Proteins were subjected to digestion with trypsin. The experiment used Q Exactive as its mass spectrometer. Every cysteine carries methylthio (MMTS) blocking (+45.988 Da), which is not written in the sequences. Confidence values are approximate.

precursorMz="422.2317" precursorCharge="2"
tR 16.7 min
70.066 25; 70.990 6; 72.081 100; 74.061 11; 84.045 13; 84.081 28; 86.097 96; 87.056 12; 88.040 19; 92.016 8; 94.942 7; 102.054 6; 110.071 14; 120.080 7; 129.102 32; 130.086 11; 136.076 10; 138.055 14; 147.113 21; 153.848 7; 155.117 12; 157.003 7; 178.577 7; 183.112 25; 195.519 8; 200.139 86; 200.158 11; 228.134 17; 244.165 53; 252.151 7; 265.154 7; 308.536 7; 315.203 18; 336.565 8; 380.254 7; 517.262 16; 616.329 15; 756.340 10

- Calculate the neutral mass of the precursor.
  The calculation (m/z − 1.00728) × 2 returns 842.449 Da.

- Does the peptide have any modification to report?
  No, there is none to report.

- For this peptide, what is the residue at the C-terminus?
  K, lysine.

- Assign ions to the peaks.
  147.113 (y1 +K); 244.165 (y2 +P); 315.203 (y3 +A); 517.262 (y5 +DS); 616.329 (y6 +V); 228.134 (b2 +NL); 129.102 (y1-H2O); 130.086 (y1-NH3); 87.056 (a1); 200.139 (a2); 70.066 (immonium P); 72.081 (immonium V); 84.081 (immonium K-NH3); 86.097 (immonium L/I); 88.040 (immonium D)

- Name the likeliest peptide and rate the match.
  1. NLVDSAPK, probability 99%

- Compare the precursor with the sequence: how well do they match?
  Compared with the calculated m/z (422.2322), the error amounts to -1.1 ppm.

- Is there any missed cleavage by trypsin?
  None.

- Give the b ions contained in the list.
  b2.

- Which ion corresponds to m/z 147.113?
  m/z 147.113, ion y1, the last residue (K), charge 1+.